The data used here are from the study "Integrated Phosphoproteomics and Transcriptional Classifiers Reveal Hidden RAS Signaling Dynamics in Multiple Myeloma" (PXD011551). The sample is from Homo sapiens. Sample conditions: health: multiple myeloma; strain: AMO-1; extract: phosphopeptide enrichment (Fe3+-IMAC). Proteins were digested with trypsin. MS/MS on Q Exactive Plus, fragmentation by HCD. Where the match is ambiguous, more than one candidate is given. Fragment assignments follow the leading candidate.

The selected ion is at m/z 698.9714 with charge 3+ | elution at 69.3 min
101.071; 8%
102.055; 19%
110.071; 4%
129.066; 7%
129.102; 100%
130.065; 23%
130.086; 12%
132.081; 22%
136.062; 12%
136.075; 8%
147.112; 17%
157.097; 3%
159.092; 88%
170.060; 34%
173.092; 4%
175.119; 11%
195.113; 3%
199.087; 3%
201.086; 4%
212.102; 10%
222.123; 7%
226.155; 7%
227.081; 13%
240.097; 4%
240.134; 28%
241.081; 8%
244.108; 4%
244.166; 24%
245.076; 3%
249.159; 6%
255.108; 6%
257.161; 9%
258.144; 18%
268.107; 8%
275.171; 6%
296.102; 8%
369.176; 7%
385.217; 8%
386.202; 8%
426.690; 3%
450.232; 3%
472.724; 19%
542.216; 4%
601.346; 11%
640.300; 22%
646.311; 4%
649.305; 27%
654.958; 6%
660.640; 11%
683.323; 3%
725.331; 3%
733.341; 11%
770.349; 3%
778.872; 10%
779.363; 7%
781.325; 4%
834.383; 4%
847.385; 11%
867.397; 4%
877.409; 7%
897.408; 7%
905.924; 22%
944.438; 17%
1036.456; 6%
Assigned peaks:
147.112: y1 +K
275.171: y2 +Q
646.311: y5 +NEQ
733.341: y6 +S
847.385: y7 +N
944.438: y8 +P
472.724: y8++
778.872: y14++
244.108: b2 +WG
129.102: y1-H2O
130.086: y1-NH3
257.161: y2-H2O
258.144: y2-NH3
385.217: y3-H2O
386.202: y3-NH3
770.349: y14-NH3++
834.383: y15-NH3++
877.409: y16-H3PO4++
905.924: y17-H3PO4++
542.216: int PNSNE
101.071: Q immonium
102.055: E immonium
159.092: W immonium
Proposed peptide: WGS(+79.97)QGNRTPSPNSNEQQK
Estimated confidence: more likely than not, 70%
Could also be: WGSQGNRT(+79.97)PSPNSNEQQK [less likely, 15%]; WGSQGNRTPS(+79.97)PNSNEQQK [less likely, 15%]
Localization is not certain.
Neutral mass: 2093.892 Da